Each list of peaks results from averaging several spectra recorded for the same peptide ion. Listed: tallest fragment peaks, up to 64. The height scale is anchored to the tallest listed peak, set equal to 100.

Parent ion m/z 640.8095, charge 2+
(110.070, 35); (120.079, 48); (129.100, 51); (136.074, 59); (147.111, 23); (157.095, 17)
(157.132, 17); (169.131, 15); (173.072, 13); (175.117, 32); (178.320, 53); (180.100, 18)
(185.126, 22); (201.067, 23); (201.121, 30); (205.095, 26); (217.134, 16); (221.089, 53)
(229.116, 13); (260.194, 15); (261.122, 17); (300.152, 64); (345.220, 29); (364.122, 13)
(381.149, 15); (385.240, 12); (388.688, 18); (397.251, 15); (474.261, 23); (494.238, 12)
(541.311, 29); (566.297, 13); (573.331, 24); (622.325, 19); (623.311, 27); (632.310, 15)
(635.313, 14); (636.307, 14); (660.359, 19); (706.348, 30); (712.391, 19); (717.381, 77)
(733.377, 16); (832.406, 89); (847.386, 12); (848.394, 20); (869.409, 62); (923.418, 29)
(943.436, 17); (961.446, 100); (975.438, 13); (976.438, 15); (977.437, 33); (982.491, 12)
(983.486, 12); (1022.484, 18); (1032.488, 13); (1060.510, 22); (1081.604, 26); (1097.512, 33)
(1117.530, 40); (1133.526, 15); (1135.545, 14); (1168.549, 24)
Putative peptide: F(+15.99)GVEDGSVEGLR
ID confidence: 99%
Not ruled out: none
Calculated mass: 1279.6044 Da
Intensity explained: 40%
Bond coverage: 10 of 11
Source protein: Trigger factor (tig, P0A850)
Location: 256-267
Marked peaks:
- 961.446: y(9)
- 832.406: y(8)
- 717.381: y(7)
- 300.152: EGL internal
- 136.074: a(1)
- 221.089: b(2)
- 120.079: immonium F
- 1117.530: y(11)
- 175.117: y(1)
- 345.220: y(3)
- 573.331: y(5)
- 474.261: y(4)
- 1060.510: y(10)
- 660.359: y(6)
- 943.436: y(9)-H2O

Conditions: Sample source (organism): Escherichia coli. The spectra were recorded with HCD fragmentation.